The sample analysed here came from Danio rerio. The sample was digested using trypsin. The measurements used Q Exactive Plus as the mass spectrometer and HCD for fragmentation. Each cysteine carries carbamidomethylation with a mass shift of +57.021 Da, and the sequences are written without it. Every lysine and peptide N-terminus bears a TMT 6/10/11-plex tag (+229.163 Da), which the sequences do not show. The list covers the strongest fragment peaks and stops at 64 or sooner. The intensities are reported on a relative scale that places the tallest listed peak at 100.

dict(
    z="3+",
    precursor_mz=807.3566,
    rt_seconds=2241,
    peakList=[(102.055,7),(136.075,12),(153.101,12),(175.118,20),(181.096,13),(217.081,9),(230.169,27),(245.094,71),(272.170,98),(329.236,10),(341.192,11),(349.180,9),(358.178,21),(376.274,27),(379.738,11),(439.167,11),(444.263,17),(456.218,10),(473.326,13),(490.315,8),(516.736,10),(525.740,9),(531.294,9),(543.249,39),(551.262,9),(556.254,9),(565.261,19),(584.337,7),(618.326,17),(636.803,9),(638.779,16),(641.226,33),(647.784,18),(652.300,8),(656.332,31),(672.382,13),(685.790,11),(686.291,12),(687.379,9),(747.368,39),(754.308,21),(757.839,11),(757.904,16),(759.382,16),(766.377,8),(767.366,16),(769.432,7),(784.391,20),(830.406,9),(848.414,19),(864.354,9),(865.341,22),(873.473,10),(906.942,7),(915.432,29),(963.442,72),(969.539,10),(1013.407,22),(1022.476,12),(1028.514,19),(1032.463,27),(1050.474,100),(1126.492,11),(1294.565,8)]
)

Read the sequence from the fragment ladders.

Converting the precursor at m/z 807.3566 (3+) to neutral mass gives 2419.048 Da.

y series | from C-terminus | start H2O + H+ (19.018):
y1 175.118: +156.100 = R
y2 272.170: +97.052 = P
y3 439.167: +166.997 = S(+79.97)
y5 641.226: +202.059 = a gap that fits A + M, or D + S (order open)
y6 754.308: +113.082 = L/I
y8 1013.407: +259.099 = a gap that fits C(+57.02) + V, or M + Q (order open)
y9 1126.492: +113.085 = L/I
Gap from the last y ion to MH+: 1293.56 = an unread stretch

b series, N-terminal residue first, counted from a proton (1.007):
b1 329.236: +328.229 = V with the terminal +229.16
b2 444.263: +115.027 = D
b3 531.294: +87.031 = S
b4 618.326: +87.032 = S
b5 747.368: +129.042 = E
b6 848.414: +101.046 = T
b7 963.442: +115.028 = D
b8 1050.474: +87.032 = S
b10 1294.565: +244.091 = a gap that fits M(+15.99) + P (order open)

Sequence with mass gaps: VDSSETDS{244.091}L{259.099}L{202.059}S(ph)PR. L = Leu or Ile.

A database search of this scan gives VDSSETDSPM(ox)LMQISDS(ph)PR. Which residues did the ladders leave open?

244.091 Da is PM(ox), whose residues add up to 244.088.
259.099 Da is MQ, whose residues add up to 259.099.
202.059 Da is SD, whose residues add up to 202.059.
Its calculated mass is 2419.049 Da, and the precursor gives 2419.048.

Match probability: 99%
Matched peaks:
175.118: y1+
272.170: y2+
439.167: y3+
641.226: y5+
754.308: y6+
1013.407: y8+
1126.492: y9+
685.790: y11++
329.236: b1+
444.263: b2+
531.294: b3+
618.326: b4+
747.368: b5+
848.414: b6+
963.442: b7+
1050.474: b8+
1294.565: b10+
341.192: y3-H3PO4+
456.218: y4-H3PO4+
543.249: y5-H3PO4+
656.332: y6-H3PO4+
784.391: y7-H3PO4+
864.354: y7-H2O+
865.341: y7-NH3+
915.432: y8-H3PO4+
1028.514: y9-H3PO4+
636.803: y11-H3PO4++
830.406: b6-H2O+
1032.463: b8-H2O+
1022.476: a8+
217.081: int SE
245.094: int PM(ox)
358.178: int PM(ox)L
102.055: imm. E
230.169: intact tag
686.291: y11++ M+1